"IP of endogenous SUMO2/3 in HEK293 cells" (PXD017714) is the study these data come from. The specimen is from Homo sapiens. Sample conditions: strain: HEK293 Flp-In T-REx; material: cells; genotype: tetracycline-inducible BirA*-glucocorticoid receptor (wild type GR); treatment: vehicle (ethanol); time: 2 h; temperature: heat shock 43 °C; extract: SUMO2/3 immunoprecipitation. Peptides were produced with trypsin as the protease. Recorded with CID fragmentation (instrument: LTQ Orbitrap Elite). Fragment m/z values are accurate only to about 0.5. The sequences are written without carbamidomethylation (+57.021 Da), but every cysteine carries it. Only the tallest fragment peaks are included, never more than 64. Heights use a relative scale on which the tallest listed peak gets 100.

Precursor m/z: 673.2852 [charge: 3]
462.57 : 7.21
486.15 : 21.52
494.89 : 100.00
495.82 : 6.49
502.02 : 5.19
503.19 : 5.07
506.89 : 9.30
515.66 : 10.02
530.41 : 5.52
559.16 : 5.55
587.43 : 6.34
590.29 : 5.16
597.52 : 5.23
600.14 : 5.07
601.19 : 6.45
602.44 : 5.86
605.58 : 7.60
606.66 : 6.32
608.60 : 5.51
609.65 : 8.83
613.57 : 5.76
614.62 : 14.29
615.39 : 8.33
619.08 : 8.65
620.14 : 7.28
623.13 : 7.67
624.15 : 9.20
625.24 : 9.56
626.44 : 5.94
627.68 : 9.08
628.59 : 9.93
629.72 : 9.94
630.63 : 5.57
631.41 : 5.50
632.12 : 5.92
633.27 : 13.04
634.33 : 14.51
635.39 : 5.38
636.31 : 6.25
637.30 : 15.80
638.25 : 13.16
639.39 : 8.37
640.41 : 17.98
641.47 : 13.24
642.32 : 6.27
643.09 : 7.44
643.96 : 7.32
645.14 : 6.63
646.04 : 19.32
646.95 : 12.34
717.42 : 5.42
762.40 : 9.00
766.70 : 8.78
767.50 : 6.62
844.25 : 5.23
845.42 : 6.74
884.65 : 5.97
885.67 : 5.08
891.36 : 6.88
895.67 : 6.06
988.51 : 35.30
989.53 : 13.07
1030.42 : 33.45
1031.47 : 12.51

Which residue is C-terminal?
The residue is arginine (R).

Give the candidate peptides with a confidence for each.
DKDGDGEGAGGAPEEM(+15.99)PVDR
Probability: 0.99

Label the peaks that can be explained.
494.89: y8²⁺, 988.51: y8, 1030.42: b12, 486.15: y4, 989.53: y8 13C, 633.27: y5, 1031.47: b12 13C, 515.66: b12²⁺, 506.89: b12-H2O²⁺, 762.40: y6, 766.70: b16²⁺, 891.36: y7, 845.42: b9, 587.43: y11²⁺, 717.42: b7

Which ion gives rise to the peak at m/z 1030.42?
Peak at m/z 1030.42, assigned b12: the first 12 residues (DKDGDGEGAGGA), charge 1+.

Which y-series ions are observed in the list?
y4, y5, y6, y7, y8 and y11.

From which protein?
Retinoic acid receptor RXR-beta (RXRB, P28702), residues 284 to 303.